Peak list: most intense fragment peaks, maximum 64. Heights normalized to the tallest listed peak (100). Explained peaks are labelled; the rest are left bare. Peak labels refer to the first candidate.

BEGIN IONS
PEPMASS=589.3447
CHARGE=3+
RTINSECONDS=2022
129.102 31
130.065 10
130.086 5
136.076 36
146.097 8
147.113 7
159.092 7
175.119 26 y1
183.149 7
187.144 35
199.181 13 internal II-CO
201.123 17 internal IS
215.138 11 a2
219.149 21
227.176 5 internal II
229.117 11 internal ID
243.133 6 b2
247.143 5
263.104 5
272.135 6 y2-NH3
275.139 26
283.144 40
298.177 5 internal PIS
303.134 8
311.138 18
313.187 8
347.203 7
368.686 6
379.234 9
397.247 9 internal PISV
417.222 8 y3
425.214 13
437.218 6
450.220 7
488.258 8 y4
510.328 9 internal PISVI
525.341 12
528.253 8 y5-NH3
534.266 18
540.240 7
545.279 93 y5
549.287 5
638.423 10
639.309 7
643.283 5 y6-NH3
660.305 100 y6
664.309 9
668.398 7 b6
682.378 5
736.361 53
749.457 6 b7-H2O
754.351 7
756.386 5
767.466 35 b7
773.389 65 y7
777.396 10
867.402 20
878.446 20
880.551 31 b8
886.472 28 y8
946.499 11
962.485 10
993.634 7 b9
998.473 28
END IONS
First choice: IEKPISVIIIDGAQNR (near certain, 99%)
Modified residues: none; Molecular formula: C78H136N22O24; Precursor error: +1.4 ppm; Intensity explained: 48%; Measured neutral mass: 1765.012 Da; Residues whose order the peaks leave open: I1-E2, K3-S6, Q14-N15

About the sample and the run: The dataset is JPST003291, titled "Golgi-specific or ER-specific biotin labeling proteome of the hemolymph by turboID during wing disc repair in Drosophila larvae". The sample is from Drosophila melanogaster. Sample details: material: larval hemolymph; genotype: fat body Mgat2-V5-TurboID (Golgi-targeted); treatment: wing disc ablation. Digestion enzyme: trypsin. MS2 spectra: HCD, acquired on Q Exactive.